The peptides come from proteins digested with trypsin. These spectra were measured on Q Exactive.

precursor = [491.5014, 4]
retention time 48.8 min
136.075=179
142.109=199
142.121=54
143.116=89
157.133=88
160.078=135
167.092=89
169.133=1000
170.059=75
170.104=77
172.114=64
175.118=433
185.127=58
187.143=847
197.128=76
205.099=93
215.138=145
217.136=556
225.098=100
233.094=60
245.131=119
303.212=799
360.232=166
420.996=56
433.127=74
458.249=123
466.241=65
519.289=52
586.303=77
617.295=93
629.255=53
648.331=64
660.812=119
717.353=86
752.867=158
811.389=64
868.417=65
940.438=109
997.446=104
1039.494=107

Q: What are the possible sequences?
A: IMTIAISH[Carbamidomethyl]VEYETDKR
Confidence: 85%
Alternatives: none of these, 15%

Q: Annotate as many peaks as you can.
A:
internal TI-CO 187.14
y2 303.21
a2 217.14
y1 175.12
immonium Y 136.08
y12^2 752.87
internal TI 215.14
b2 245.13
y10^2 660.81
y7 940.44
y8 1039.49
internal MT-CO 205.10
y9^2 617.30
internal IA-CO 157.13
y11^2 717.35
internal TI-H2O 197.13
internal AISH[Carbamidomethyl] 466.24
y5 648.33
y6 811.39
internal MT 233.09
internal IA 185.13
y4 519.29

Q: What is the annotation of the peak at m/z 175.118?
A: m/z 175.118 is labelled y1, which refers to the last residue (R), charge 1+.

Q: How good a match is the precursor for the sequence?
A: The calculated m/z comes out at 491.5043, for an error of -5.9 ppm.

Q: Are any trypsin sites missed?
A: Yes, 1; the enzyme did not cut after K15.